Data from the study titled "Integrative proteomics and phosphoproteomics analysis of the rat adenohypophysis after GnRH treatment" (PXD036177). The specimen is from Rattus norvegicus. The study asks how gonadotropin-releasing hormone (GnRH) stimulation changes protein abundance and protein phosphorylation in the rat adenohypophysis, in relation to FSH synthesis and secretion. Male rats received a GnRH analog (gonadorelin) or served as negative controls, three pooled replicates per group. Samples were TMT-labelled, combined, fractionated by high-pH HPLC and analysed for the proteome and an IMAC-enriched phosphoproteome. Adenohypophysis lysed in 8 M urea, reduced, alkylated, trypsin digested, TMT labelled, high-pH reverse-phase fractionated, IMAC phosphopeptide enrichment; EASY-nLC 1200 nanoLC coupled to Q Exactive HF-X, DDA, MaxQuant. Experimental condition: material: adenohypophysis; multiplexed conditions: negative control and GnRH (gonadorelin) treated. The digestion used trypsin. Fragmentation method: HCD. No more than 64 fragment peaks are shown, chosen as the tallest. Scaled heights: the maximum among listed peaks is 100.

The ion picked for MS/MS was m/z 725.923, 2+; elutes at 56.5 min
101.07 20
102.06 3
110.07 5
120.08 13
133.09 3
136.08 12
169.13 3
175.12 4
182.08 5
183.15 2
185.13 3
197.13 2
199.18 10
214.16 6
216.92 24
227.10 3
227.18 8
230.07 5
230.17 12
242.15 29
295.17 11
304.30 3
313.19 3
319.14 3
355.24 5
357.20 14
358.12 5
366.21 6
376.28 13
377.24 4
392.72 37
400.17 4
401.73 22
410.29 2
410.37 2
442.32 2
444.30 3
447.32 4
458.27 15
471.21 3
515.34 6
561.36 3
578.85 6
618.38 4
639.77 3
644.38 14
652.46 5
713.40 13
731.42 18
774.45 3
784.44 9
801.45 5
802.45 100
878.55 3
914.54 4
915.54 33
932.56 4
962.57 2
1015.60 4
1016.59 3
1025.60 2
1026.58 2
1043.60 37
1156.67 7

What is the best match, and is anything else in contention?
(+229.16)-TLAESALQLLY (secure, 99%)

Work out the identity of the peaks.
b6 802.45, b8 1043.60, b7 915.54, int. LQ 242.15, Imm-Q 101.07, b5 731.42, b4 644.38, b5-H2O 713.40, Imm-Y 136.08, intact tag 230.17, y2 295.17, int. LL-CO 199.18, b6-H2O 784.44, int. LL 227.18, b9 1156.67, b3 515.34, int. LQ-CO 214.16, y1 182.08, int. LQL 355.24, a8 1015.60, int. LA 185.13, Imm-E 102.06, int. ALQ 313.19, b2 444.30, b8-NH3 1026.58

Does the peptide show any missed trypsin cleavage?
Count: 0.

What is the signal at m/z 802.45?
You are looking at b6 at m/z 802.45, which corresponds to the first 6 residues (TLAESA), charge 1+.

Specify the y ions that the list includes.
y1 and y2.